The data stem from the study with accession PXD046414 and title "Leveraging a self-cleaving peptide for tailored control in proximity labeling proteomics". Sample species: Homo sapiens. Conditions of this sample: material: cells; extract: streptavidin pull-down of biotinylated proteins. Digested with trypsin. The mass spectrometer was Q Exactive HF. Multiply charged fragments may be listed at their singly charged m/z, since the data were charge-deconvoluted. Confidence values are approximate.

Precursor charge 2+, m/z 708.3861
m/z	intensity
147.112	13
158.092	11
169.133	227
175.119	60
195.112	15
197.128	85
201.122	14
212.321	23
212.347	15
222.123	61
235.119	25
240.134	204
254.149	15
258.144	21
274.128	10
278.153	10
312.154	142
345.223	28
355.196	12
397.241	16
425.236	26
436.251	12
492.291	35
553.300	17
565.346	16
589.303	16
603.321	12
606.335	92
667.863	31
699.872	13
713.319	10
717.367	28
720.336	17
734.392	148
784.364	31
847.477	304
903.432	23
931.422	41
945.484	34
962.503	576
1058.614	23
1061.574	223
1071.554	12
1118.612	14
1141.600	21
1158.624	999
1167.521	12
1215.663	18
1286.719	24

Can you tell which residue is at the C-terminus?
Residue: arginine (R).

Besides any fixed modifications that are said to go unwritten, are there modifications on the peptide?
None.

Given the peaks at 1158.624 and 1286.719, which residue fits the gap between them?
Gap of 128.095 observed, consistent with residue mass 128.095 for lysine (K).

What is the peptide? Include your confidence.
EKPVDLQNFGLR (confidence 99%)

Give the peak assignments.
175.119 -> y1 | 345.223 -> y3 | 492.291 -> y4 | 606.335 -> y5 | 734.392 -> y6 | 847.477 -> y7 | 962.503 -> y8 | 1061.574 -> y9 | 1158.624 -> y10 | 1286.719 -> y11 | 258.144 -> b2 | 355.196 -> b3 | 1071.554 -> b9 | 158.092 -> y1-17 | 589.303 -> y5-17 | 717.367 -> y6-17 | 945.484 -> y8-17 | 1141.600 -> y10-17 | 240.134 -> b2-18 | 436.251 -> b4-18 | 699.872 -> precursor-17(2+) | 169.133 -> int. PV-28 | 197.128 -> int. PV | 312.154 -> int. PVD | 425.236 -> int. PVDL | 553.300 -> int. PVDLQ

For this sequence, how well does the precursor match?
By calculation the m/z is 708.3857, which means an error of +0.6 ppm.

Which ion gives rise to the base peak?
Identity of m/z 1158.624: y10 - the last 10 residues (PVDLQNFGLR), charge 1+.

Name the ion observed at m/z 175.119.
Assignment for m/z 175.119: y1, i.e. the last residue (R), charge 1+.